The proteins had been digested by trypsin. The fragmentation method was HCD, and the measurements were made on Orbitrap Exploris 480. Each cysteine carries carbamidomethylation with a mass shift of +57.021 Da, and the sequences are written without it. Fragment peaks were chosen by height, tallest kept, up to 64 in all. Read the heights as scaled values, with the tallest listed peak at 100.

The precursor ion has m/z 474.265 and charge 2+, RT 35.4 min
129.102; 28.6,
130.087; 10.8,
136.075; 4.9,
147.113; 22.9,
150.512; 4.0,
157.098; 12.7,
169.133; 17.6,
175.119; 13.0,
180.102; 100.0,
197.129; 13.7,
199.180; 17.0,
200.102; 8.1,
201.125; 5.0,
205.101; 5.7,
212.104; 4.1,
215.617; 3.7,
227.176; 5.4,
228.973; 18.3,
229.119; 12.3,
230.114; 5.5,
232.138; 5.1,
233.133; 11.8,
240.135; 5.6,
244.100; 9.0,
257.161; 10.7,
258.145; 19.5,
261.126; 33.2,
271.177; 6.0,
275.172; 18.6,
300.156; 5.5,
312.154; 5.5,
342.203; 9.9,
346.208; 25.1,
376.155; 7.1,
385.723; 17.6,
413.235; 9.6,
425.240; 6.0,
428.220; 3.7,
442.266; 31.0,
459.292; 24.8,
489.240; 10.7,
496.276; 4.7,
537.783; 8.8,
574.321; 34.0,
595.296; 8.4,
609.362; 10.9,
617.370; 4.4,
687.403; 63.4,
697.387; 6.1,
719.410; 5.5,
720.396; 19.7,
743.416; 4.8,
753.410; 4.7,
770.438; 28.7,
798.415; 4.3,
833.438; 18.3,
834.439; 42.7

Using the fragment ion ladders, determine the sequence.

For precursor m/z 474.265 and charge 2+: neutral mass 946.515 Da.

The y ions, taken from the C-terminus, build up from water plus a proton (19.018):
y1 147.113: +128.095 = K
y2 275.172: +128.059 = Q
y3 346.208: +71.036 = A
y4 459.292: +113.084 = L/I
y5 574.321: +115.029 = D
y6 687.403: +113.082 = L/I
y7 834.439: +147.036 = M(+15.99)
MH+ exceeds the last y ion by 113.08, corresponding to L/I

b fragments, read from the N-terminus, starting with one proton (1.007):
b2 261.126: +260.119 = a gap consistent with L/I + M(+15.99), or P + Y
b4 489.240: +228.114 = a gap consistent with D + L/I, or E + V

Assigned peptide IM[+15.9949]IDLAQK, theoretical mass 946.516 Da. The steps do not tell L from I, so the letters chosen there are not shown by the ladders.

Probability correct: 99%
Peaks accounted for: y1-H2O (129.102); y1-NH3 (130.087); y1 (147.113); b2-CH4SO (197.129); internal AQ (200.102); internal ID-CO (201.125); internal ID (229.119); a2 (233.133); y2-H2O (257.161); y2-NH3 (258.145); b2 (261.126); y2 (275.172); internal DLA (300.156); internal IDL (342.203); y3 (346.208); internal M[+15.9949]ID (376.155); b4-CH4SO (425.240); y4-NH3 (442.266); y4 (459.292); b4 (489.240); y5 (574.321); b6-CH4SO (609.362); y6 (687.403); y7-CH4SO (770.438); y7 (834.439)